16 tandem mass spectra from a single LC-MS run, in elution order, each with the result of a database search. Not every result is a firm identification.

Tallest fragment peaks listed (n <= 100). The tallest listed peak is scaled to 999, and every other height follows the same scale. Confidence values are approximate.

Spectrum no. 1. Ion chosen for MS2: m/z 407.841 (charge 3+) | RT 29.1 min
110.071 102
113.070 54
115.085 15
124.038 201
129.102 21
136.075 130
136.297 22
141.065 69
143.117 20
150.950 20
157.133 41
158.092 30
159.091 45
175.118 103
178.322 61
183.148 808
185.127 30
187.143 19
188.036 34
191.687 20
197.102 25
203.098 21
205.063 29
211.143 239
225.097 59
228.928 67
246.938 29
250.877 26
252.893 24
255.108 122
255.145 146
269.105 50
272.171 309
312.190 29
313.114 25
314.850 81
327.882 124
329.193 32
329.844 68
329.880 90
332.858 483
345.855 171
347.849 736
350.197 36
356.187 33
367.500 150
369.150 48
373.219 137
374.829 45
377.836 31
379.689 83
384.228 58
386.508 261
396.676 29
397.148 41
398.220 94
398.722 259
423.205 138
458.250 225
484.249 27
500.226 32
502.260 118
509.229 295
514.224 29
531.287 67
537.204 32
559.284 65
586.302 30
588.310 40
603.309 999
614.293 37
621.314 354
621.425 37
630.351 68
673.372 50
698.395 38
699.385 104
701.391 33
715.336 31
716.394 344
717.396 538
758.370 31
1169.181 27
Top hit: GM[Oxidation]GDSHYWPR, probability 99%
Fragment assignments: {"621.314": "y4", "272.171": "y2", "509.229": "y8++", "386.508": "precursor-CH4SO+++", "458.250": "y3", "255.145": "y2-NH3", "423.205": "y6++", "136.075": "Y immonium", "175.118": "y1", "110.071": "H immonium", "379.689": "y5++", "141.065": "b2-CH4SO", "159.091": "W immonium", "397.148": "internal GDSH", "537.204": "b6-CH4SO", "500.226": "y8-H2O++", "758.370": "y5", "158.092": "y1-NH3", "205.063": "b2", "313.114": "b4-CH4SO"}

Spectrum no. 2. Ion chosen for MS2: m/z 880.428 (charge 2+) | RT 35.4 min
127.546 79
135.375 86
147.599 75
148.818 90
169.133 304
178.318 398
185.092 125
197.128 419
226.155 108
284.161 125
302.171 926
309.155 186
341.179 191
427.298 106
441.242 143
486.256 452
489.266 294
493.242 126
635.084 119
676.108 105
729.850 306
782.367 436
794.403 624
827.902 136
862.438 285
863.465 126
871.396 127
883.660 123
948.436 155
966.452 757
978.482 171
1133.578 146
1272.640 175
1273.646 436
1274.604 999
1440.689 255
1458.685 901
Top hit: KPDPSEQPSPPNPSPVS, probability 90%
Fragment assignments: {"1274.604": "b12", "302.171": "y3", "1458.685": "b14", "966.452": "b9", "794.403": "y8", "486.256": "y5", "782.367": "b7", "197.128": "internal PV", "729.850": "b14++", "169.133": "internal PV-CO", "341.179": "b3", "309.155": "internal PPN", "978.482": "y10", "948.436": "b9-H2O", "827.902": "b16++", "493.242": "internal PSPPN", "284.161": "y3-H2O", "185.092": "internal PS", "226.155": "b2"}

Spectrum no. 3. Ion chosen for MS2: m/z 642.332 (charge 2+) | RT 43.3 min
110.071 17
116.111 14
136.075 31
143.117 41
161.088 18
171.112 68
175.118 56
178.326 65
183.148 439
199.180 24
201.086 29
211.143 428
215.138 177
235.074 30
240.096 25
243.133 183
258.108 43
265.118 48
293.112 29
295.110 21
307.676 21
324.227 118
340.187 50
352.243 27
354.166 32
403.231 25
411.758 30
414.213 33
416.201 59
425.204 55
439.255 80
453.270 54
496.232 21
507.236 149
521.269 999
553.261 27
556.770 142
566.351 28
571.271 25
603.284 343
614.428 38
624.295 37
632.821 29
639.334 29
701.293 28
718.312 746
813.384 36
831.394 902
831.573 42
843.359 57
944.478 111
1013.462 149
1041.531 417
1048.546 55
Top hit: LEPIIN[Deamidated]GGGQER, probability 99%
Fragment assignments: {"521.269": "y10++", "831.394": "y8", "718.312": "y7", "183.148": "internal PI-CO", "211.143": "internal PI", "1041.531": "y10", "603.284": "y6", "243.133": "b2", "215.138": "a2", "324.227": "internal PII", "944.478": "y9", "439.255": "internal PIIN[Deamidated]", "416.201": "y8++", "175.118": "y1", "453.270": "b4", "340.187": "b3", "258.108": "internal QE", "813.384": "y8-H2O", "414.213": "y3-H2O", "566.351": "b5", "240.096": "internal QE-H2O"}

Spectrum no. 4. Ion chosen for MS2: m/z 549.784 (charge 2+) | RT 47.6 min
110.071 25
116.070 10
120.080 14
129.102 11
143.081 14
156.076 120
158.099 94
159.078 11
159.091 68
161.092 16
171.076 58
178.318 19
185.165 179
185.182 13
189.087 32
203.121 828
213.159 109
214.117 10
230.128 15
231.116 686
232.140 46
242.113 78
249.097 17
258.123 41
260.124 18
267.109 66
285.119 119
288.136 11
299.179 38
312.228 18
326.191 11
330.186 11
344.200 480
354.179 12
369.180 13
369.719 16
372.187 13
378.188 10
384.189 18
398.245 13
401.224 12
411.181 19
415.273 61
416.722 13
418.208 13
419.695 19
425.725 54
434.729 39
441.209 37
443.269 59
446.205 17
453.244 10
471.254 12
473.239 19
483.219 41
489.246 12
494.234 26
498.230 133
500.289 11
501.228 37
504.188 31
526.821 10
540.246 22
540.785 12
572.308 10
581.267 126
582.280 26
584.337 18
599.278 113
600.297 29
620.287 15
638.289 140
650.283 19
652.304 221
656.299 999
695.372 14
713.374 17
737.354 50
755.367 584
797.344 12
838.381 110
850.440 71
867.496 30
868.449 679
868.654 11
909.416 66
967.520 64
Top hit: MVLVGTGGVEH, probability 99%
Fragment assignments: {"656.299": "y7", "203.121": "a2", "231.116": "b2", "868.449": "y9", "755.367": "y8", "344.200": "b3", "185.165": "internal VL-CO", "638.289": "y7-H2O", "498.230": "y5", "581.267": "y6-H2O", "156.076": "y1", "285.119": "y2", "599.278": "y6", "213.159": "internal VL", "850.440": "y9-H2O", "267.109": "y2-H2O", "967.520": "y10", "415.273": "a4", "443.269": "b4", "425.725": "y9-H2O++", "737.354": "y8-H2O", "434.729": "y9++", "441.209": "y4", "110.071": "H immonium", "384.189": "y3", "312.228": "internal VLV", "369.180": "y8-H2O++", "326.191": "b3-H2O", "500.289": "b5", "214.117": "internal GGV", "378.188": "y8++"}

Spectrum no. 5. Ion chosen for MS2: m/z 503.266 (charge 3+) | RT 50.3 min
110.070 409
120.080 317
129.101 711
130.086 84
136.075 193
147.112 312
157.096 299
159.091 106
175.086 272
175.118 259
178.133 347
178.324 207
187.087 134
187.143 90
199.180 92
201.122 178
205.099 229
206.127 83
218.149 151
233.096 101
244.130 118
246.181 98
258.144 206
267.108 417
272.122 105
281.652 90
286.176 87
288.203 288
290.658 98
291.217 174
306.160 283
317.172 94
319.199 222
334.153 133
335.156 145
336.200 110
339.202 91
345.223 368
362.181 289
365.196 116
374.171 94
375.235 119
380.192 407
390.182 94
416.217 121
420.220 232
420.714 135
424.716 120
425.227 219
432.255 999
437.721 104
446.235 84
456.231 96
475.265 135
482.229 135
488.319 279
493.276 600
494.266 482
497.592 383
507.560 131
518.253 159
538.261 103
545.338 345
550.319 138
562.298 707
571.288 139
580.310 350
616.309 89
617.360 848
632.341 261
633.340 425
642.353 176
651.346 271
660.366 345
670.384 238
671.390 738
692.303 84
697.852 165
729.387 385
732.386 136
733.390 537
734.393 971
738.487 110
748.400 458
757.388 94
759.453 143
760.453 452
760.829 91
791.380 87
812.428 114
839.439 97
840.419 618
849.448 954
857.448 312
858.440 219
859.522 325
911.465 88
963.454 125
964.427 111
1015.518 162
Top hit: HELISAQS[Dehydrated]DLSGLR, probability 80%; HELISAQSD[Dehydrated]LSGLR, probability 10%
The site of the modification is ambiguous.
Fragment assignments for the leading candidate: {"432.255": "y4", "562.298": "b5-H2O", "840.419": "y8-NH3", "493.276": "b4", "633.340": "b6-H2O", "267.108": "b2", "110.070": "H immonium", "380.192": "b3", "729.387": "y7", "497.592": "precursor-NH3+++", "345.223": "y3", "580.310": "b5", "660.366": "y6", "545.338": "y5", "857.448": "y8", "362.181": "b3-H2O", "288.203": "y2", "651.346": "b6", "175.118": "y1", "420.220": "y8-H2O++", "258.144": "internal LSG", "642.353": "y6-H2O", "1015.518": "y10", "420.714": "y8-NH3++", "475.265": "b4-H2O", "482.229": "b9++", "963.454": "b9", "424.716": "b8++", "365.196": "y7++", "290.658": "b5++", "839.439": "y8-H2O", "456.231": "y9-NH3++", "317.172": "b6-H2O++", "281.652": "b5-H2O++", "911.465": "y9-NH3"}

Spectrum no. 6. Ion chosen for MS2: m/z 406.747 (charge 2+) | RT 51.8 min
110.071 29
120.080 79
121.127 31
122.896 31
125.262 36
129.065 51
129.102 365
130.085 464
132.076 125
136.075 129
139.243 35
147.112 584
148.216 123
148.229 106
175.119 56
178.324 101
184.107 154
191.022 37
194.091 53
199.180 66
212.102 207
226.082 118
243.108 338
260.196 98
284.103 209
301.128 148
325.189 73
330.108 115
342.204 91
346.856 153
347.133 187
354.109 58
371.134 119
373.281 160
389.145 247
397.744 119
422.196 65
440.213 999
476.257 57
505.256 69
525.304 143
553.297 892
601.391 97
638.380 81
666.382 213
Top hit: QT[Dehydrated]LDLLK, probability 90%
Fragment assignments: {"440.213": "b4", "553.297": "b5", "147.112": "y1", "130.085": "y1-NH3", "129.102": "y1-H2O", "666.382": "b6", "212.102": "b2", "373.281": "y3", "184.107": "a2", "525.304": "a5", "397.744": "precursor-H2O++", "260.196": "y2", "601.391": "y5", "342.204": "internal LDL", "325.189": "b3", "194.091": "b2-H2O"}

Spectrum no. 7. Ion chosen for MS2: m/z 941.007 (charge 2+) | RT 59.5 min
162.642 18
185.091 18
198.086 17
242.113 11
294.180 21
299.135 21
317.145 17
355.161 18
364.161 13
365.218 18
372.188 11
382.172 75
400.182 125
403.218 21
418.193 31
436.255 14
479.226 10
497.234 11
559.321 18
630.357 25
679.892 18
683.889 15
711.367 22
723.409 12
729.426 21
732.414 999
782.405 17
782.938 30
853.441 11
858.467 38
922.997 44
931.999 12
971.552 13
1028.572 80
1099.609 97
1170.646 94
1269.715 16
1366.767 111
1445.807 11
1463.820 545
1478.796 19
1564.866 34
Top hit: GSATTPPVAAGIEVARPTVS, probability 99%
Fragment assignments: {"732.414": "y15++", "1463.820": "y15", "400.182": "b5-H2O", "1366.767": "y14", "1099.609": "y11", "1170.646": "y12", "1028.572": "y10", "858.467": "y8", "1564.866": "y16", "418.193": "b5", "782.938": "y16++", "630.357": "y6", "711.367": "b8", "299.135": "b4-H2O", "729.426": "y7", "403.218": "y4", "294.180": "internal PPV", "1478.796": "b16", "365.218": "internal PPVA", "559.321": "y5", "317.145": "b4", "198.086": "b3-H2O", "782.405": "b9", "1269.715": "y13", "683.889": "y14++", "436.255": "internal PPVAA", "971.552": "y9", "723.409": "y15-H2O++", "931.999": "precursor-H2O++", "853.441": "b10", "497.234": "b6-H2O", "1445.807": "y15-H2O"}

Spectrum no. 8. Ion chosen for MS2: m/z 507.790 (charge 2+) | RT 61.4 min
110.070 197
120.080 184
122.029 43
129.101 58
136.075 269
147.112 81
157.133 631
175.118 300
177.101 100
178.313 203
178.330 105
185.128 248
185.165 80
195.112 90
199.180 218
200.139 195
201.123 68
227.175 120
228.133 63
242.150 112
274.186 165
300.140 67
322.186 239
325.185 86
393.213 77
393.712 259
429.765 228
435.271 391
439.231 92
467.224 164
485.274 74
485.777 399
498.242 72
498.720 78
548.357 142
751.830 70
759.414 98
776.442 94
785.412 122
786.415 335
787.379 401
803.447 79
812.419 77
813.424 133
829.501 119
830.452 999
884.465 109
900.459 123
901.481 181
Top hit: AIAN[Ammonia-loss]NLLFR, probability 35%; AIANN[Ammonia-loss]LLFR, probability 35%; something else, probability 30%
The site of the modification is ambiguous.
Fragment assignments for the leading candidate: {"830.452": "y7", "157.133": "a2", "435.271": "y3", "175.118": "y1", "185.128": "b2", "322.186": "y2", "120.080": "F immonium", "467.224": "b5", "548.357": "y4", "813.424": "y7-NH3", "759.414": "y6", "439.231": "a5"}

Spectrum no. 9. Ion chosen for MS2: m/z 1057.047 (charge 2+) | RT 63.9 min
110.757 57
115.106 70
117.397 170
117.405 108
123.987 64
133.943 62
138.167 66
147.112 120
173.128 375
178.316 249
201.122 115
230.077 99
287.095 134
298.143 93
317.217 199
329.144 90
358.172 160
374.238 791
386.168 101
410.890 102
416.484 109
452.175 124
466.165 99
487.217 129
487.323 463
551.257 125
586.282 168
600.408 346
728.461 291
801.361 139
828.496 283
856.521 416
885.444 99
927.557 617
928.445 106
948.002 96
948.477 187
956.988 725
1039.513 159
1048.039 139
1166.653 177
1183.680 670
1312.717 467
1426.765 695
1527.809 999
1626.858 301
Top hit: TVGN[Deamidated]NVTNEQQAQQLLGGIK, probability 55%; TVGNN[Deamidated]VTNEQQAQQLLGGIK, probability 45%
The site of the modification is ambiguous.
Fragment assignments for the leading candidate: {"1527.809": "y14", "374.238": "y4", "956.988": "y18++", "1426.765": "y13", "1183.680": "y11", "927.557": "y9", "1312.717": "y12", "487.323": "y5", "856.521": "y8", "173.128": "a2", "600.408": "y6", "1626.858": "y15", "728.461": "y7", "317.217": "y3", "948.477": "y18-NH3++", "1166.653": "y11-NH3", "586.282": "b6", "801.361": "b8", "1048.039": "precursor-H2O++", "287.095": "internal GN[Deamidated]N", "487.217": "b5", "147.112": "y1", "201.122": "b2", "386.168": "internal EQQ", "230.077": "internal N[Deamidated]N", "329.144": "internal N[Deamidated]NV"}

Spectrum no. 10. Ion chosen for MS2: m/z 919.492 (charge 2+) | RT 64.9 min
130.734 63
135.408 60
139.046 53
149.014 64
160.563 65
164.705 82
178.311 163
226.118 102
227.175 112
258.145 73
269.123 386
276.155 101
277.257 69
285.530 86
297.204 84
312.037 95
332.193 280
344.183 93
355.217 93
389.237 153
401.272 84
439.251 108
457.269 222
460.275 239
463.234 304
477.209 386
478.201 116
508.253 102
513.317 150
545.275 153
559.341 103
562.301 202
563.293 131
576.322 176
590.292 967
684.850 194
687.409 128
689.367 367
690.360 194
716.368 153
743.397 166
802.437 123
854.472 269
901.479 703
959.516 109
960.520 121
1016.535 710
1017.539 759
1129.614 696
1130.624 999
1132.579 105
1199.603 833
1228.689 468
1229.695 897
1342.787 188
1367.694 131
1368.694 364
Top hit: EPGPNIVLGSNAQVALEK isolated at M+2, probability 90%
Fragment assignments: {"1130.624": "y11 M+1", "590.292": "b6-H2O", "1229.695": "y12 M+1", "1017.539": "y10 M+1", "1016.535": "y10", "1129.614": "y11", "1228.689": "y12", "477.209": "b5-H2O", "269.123": "internal GPN", "689.367": "b7-H2O", "854.472": "y8-H2O", "460.275": "y4", "389.237": "y3", "687.409": "y6", "802.437": "b8-H2O", "960.520": "y9 M+1", "478.201": "b5-NH3", "959.516": "y9", "1132.579": "b12-NH3", "559.341": "y5", "276.155": "y2", "258.145": "y2-H2O"}

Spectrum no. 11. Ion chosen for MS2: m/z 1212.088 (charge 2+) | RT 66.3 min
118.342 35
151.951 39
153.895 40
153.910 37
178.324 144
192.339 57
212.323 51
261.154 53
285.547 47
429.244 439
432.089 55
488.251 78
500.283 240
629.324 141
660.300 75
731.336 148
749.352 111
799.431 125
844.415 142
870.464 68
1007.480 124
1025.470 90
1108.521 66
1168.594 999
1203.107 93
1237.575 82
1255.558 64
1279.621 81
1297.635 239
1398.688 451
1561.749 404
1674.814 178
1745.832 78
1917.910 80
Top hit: TFTGVGDALYTEPNSAGLEAPAGGK, probability 99%
Fragment assignments: {"1168.594": "y13", "1398.688": "y15", "429.244": "y5", "1561.749": "y16", "500.283": "y6", "1297.635": "y14", "1674.814": "y17", "731.336": "b8-H2O", "844.415": "b9-H2O", "629.324": "y7", "799.431": "y9", "1007.480": "b10-H2O", "749.352": "b8", "1237.575": "b12-H2O", "1279.621": "y14-H2O", "1917.910": "y20", "488.251": "b5-H2O", "660.300": "b7-H2O", "870.464": "y10", "1108.521": "b11-H2O", "261.154": "y3"}

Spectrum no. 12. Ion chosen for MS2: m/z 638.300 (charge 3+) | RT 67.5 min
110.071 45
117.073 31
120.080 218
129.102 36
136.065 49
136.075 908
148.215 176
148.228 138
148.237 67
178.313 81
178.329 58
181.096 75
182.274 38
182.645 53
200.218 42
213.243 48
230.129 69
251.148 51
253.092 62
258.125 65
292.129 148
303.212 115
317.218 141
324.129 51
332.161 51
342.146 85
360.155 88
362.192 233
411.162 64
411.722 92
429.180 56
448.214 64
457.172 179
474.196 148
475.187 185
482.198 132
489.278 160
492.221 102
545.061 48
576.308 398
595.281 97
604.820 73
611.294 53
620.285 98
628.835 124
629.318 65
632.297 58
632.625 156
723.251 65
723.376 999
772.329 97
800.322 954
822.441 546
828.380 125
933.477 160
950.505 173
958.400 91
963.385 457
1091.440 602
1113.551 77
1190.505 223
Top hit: QFTD[Dehydrated]YYYQVFSADRK, probability 35%; QFT[Dehydrated]DYYYQVFSADRK, probability 30%; something else, probability 35%
The site of the modification is ambiguous.
Fragment assignments for the leading candidate: {"723.376": "y6", "800.322": "b6", "136.075": "Y immonium", "1091.440": "b8", "822.441": "y7", "963.385": "b7", "576.308": "y5", "362.192": "y6++", "1190.505": "b9", "120.080": "F immonium", "457.172": "b4-NH3", "950.505": "y8", "489.278": "y4", "933.477": "y8-NH3", "632.625": "precursor-NH3+++", "292.129": "internal YQ", "474.196": "b4", "303.212": "y2", "772.329": "a6", "411.722": "y7++", "360.155": "b3-NH3", "1113.551": "y9", "258.125": "b2-H2O", "632.297": "precursor-H2O+++", "129.102": "y1-H2O"}

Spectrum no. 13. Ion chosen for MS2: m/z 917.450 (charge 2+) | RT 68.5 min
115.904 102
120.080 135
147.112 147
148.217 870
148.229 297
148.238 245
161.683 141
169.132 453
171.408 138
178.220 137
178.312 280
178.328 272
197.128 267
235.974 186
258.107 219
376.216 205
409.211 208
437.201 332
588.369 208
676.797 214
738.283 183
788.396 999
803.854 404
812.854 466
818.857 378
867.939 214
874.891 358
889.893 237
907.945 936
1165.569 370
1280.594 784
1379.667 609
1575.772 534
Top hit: QEPVVDEDGFELVQTK isolated at M+1, probability 90%
Fragment assignments: {"788.396": "y14++", "907.945": "precursor-H2O++", "1280.594": "y11", "1379.667": "y12", "1575.772": "y14", "169.132": "internal PV-CO", "1165.569": "y10", "437.201": "b4-NH3", "197.128": "internal PV", "258.107": "b2", "588.369": "y5", "376.216": "y3", "147.112": "y1", "120.080": "F immonium"}

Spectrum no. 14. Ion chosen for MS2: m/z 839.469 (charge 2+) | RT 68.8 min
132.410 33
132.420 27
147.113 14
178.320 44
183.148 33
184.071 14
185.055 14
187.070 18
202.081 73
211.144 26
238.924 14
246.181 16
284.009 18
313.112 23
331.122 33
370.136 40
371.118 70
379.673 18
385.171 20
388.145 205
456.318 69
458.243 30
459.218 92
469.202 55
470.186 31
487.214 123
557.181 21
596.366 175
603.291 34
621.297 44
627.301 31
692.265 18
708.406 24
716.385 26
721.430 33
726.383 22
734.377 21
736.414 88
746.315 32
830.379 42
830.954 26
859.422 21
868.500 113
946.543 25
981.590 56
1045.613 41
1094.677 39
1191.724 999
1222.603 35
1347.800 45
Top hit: NSEGVPLLFQHPIVK, probability 99%
Fragment assignments: {"1191.724": "y10", "388.145": "b4", "596.366": "y10++", "487.214": "b5", "868.500": "y7", "459.218": "a5", "736.414": "internal PLLFQH", "202.081": "b2", "371.118": "b4-NH3", "456.318": "y4", "981.590": "y8", "469.202": "b5-H2O", "1347.800": "y12", "370.136": "b4-H2O", "1094.677": "y9", "1222.603": "b11", "603.291": "b11-NH3++", "331.122": "b3", "721.430": "y6", "183.148": "internal PL-CO", "470.186": "b5-NH3", "830.954": "precursor-NH3++", "211.144": "internal PL", "313.112": "b3-H2O", "187.070": "internal EG", "246.181": "y2", "185.055": "b2-NH3", "184.071": "b2-H2O", "147.113": "y1"}

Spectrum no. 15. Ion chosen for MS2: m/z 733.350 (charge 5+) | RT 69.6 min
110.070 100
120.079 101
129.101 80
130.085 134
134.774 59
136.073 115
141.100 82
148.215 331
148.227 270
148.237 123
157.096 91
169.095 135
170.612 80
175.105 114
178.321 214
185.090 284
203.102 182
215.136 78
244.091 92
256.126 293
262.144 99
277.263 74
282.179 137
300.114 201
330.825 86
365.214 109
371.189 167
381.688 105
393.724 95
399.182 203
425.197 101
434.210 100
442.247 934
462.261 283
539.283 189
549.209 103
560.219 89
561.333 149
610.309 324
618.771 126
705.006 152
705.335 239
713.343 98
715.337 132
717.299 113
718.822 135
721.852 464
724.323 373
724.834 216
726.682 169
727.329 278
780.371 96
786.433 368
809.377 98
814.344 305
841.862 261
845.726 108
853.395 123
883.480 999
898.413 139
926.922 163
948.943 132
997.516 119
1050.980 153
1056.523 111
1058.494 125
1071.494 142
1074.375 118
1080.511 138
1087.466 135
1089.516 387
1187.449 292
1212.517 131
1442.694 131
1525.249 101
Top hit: TTAPPAASTSSDPSDVPALTLSEPSSSSNPPQVSLSR and an aluminium ion in place of three protons (+23.958 Da), position not fixed by the fragments, probability 40%; something else, probability 60%
Fragment assignments: {"883.480": "y8", "442.247": "y8++", "721.852": "y14++", "1089.516": "y21++", "786.433": "y7", "610.309": "b7", "256.126": "b3-H2O", "185.090": "b2-H2O", "462.261": "y4", "841.862": "y16++", "399.182": "internal PSDV", "300.114": "internal SDP", "539.283": "b6", "203.102": "b2", "371.189": "b4", "561.333": "y5", "898.413": "y17++", "1080.511": "y21-H2O++", "282.179": "internal PAL", "1087.466": "b12", "948.943": "y18++", "1442.694": "y14", "997.516": "y9", "175.105": "a2", "262.144": "y2", "713.343": "y14-NH3++", "780.371": "b9-H2O", "393.724": "y7++"}

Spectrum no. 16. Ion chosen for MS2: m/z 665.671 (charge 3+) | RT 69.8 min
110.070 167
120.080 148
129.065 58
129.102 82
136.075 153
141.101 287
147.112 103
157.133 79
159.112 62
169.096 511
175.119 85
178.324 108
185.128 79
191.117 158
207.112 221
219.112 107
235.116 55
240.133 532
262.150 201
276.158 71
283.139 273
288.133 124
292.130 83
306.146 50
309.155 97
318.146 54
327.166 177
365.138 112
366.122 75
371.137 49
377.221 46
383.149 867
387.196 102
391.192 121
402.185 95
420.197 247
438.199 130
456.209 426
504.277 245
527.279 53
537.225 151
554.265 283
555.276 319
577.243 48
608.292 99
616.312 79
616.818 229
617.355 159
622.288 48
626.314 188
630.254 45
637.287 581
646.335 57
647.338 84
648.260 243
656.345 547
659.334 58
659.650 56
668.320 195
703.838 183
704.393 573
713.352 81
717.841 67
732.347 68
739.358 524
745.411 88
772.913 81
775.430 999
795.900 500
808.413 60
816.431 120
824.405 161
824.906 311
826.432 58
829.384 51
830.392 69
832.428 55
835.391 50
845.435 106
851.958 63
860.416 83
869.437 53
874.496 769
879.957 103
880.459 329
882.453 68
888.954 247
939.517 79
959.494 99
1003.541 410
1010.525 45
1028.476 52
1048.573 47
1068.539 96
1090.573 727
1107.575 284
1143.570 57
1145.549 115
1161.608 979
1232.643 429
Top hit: AFSVLAAC[Nethylmaleimide]PGAHGAVLEEK, probability 99%
Fragment assignments: {"1090.573": "y11-NH3", "739.358": "b15++", "795.900": "b16++", "1107.575": "y11", "420.197": "internal PGAHG", "888.954": "y17++", "668.320": "y12++", "703.838": "y13++", "110.070": "H immonium", "617.355": "y5", "191.117": "a2", "120.080": "F immonium", "288.133": "b3-H2O", "219.112": "b2", "845.435": "y16++", "879.957": "y17-H2O++", "147.112": "y1", "387.196": "b4-H2O", "745.411": "y7", "860.416": "b17++", "129.102": "y1-H2O", "276.158": "y2", "882.453": "y8", "306.146": "b3", "371.137": "internal AAC[Nethylmaleimide]", "1010.525": "y10"}

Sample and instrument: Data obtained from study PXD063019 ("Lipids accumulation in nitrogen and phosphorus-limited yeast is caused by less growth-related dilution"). Species listed for the study: Yarrowia lipolytica and Rhodotorula toruloides. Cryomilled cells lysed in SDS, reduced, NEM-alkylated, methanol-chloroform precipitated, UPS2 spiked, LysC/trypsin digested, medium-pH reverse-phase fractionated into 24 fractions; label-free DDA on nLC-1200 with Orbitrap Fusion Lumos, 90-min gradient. The sample: strain: IFO0880; material: cells; method: label-free data-dependent acquisition, Orbitrap Fusion Lumos. enzyme=trypsin. Precursor fragmentation: HCD.